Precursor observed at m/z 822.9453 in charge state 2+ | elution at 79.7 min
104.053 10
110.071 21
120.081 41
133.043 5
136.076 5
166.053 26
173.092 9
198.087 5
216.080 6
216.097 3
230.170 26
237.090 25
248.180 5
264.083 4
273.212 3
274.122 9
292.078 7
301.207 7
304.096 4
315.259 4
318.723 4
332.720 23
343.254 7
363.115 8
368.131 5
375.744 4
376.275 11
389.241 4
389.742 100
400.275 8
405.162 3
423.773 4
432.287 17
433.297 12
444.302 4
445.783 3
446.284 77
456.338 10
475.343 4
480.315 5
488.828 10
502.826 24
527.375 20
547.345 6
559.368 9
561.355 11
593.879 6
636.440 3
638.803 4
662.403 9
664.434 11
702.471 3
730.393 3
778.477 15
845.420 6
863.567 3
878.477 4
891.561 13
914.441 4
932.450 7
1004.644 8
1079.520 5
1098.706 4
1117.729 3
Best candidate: (+229.16)-ILAHNLILC(+57.02)MAM(+15.99)
Confidence: 75%
Not ruled out: (+229.16)-ILAHNIILC(+57.02)MAM(+15.99) - 20%
Mass alone cannot separate the I and L versions.
Peak labels for the leading candidate:
y1+ +M(+15.99): 166.05
y2+ +A: 237.09
y3+ +M: 368.13
b1+ +(+229.16)-I: 343.25
b2+ +L: 456.34
b3+ +A: 527.38
b4+ +H: 664.43
b5+ +N: 778.48
b6+ +L: 891.56
b6++: 446.28
b7+ +I: 1004.64
b7++: 502.83
b8+ +L: 1117.73
b8++: 559.37
y2-CH4SO+: 173.09
a1+: 315.26
a4+: 636.44
a6+: 863.57
int C(+57.02)MA: 363.12
int LC(+57.02)M: 405.16
imm(M): 104.05
imm(H): 110.07
imm(C(cam)): 133.04
cleaved tag: 230.17

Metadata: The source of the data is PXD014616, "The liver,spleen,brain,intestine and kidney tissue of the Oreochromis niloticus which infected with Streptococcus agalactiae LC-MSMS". Taxon: Oreochromis niloticus niloticus. Conditions of this sample: fraction: 10. Proteins were subjected to digestion with trypsin. Run on Q Exactive, fragmented with HCD.